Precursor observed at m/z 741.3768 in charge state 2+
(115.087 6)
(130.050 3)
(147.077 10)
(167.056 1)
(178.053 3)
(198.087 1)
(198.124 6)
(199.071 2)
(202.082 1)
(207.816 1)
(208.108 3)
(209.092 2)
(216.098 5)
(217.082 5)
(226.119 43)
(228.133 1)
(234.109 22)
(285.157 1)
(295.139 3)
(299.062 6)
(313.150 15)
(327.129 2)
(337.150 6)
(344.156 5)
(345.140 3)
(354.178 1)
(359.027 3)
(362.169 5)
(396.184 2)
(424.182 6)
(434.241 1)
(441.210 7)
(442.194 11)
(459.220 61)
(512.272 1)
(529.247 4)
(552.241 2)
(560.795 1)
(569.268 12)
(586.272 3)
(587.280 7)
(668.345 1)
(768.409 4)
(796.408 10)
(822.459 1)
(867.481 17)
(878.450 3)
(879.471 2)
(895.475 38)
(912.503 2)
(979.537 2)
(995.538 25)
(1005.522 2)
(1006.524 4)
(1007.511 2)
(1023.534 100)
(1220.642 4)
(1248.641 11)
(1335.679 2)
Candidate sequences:
1) SNGNRGPLVQPQSQ (99%)
Modified residues: none
Calculated mass: 1480.7383 Da
Matched intensity: 87%
Backbone bonds with an ion: 9 of 13
Neutral mass: 1480.739 Da
Fragment matches: 130.050: y1-17, 147.077: y1, 198.124: QP-28 internal, 202.082: b2, 216.098: y2-18, 217.082: y2-17, 226.119: QP internal, 228.133: VQ internal, 234.109: y2, 295.139: PQS-18 internal, 313.150: PQS internal, 344.156: y3-18, 345.140: y3-17, 354.178: QPQ internal, 362.169: y3, 441.210: y4-18, 442.194: y4-17, 459.220: y4, 512.272: b10^2, 529.247: b5, 560.795: b11^2, 569.268: y5-18, 586.272: b6, 587.280: y5, 668.345: b13^2, 768.409: a8, 796.408: b8, 867.481: a9, 878.450: b9-17, 895.475: b9, 995.538: a10, 1005.522: b10-18, 1023.534: b10, 1248.641: b12, 1335.679: b13

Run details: The peptides result from digestion with trypsin. Fragmentation: HCD; instrument: Q Exactive HF.